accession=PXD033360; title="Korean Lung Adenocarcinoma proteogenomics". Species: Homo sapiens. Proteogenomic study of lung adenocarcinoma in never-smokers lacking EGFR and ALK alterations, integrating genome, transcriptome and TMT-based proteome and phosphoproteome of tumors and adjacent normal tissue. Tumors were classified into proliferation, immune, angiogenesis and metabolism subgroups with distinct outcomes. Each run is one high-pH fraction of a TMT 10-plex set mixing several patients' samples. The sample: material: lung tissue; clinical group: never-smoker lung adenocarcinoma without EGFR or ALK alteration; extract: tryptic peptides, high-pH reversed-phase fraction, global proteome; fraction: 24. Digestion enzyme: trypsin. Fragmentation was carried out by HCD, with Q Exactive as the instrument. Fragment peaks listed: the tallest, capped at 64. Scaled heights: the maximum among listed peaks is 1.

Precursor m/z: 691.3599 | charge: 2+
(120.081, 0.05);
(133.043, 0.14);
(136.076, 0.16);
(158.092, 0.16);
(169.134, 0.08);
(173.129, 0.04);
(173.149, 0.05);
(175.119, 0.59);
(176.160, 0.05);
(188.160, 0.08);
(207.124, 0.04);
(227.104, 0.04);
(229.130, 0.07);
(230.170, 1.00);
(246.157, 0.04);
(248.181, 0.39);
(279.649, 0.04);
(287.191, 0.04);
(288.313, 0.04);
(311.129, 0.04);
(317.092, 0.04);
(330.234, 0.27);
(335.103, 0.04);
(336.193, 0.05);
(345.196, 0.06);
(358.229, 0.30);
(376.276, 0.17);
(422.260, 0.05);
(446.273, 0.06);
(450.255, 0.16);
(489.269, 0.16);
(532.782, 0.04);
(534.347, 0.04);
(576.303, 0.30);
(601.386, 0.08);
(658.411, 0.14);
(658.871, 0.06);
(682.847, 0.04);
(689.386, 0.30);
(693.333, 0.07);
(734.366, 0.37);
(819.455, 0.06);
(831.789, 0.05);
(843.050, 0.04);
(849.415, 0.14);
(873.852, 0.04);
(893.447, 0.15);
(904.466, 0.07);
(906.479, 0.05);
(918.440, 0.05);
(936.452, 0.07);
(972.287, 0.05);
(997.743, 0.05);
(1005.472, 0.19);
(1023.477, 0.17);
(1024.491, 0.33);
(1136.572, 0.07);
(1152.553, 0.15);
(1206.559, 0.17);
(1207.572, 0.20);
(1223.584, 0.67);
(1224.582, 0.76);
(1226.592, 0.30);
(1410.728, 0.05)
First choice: (+229.16)-QMSIC(+57.02)SSLAR
Reliability: secure, 99%
Alternative assignments: n/a
Modifications: a TMT 6/10/11-plex tag on the N-terminus and carbamidomethylation on C5 | Elemental formula: C53[13C]4H101N16[15N]O18S2 | Theoretical neutral mass: 1380.7056 Da | Mass error: -0.3 ppm | Share of listed intensity explained: 48% | Backbone bonds with an ion: 9 of 9 | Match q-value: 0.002 | Protein's organism: Homo sapiens | Observed mass: 1380.705 Da | Residues the ladder does not order: none
Peak identities: 133.043 is imm C(cam), 158.092 is y(1)-NH3, 175.119 is y(1), 229.130 is y(2)-NH3, 230.170 is whole tag, 246.157 is y(2), 317.092 is C(+57.02)SS-H2O internal, 330.234 is a(1), 335.103 is C(+57.02)SS internal, 358.229 is b(1), 446.273 is y(4), 489.269 is b(2), 576.303 is b(3), 682.847 is precursor-NH3²⁺, 689.386 is b(4), 693.333 is y(6), 849.415 is b(5), 893.447 is y(8), 918.440 is b(6)-H2O, 936.452 is b(6), 1005.472 is b(7)-H2O, 1023.477 is b(7), 1024.491 is y(9), 1136.572 is b(8)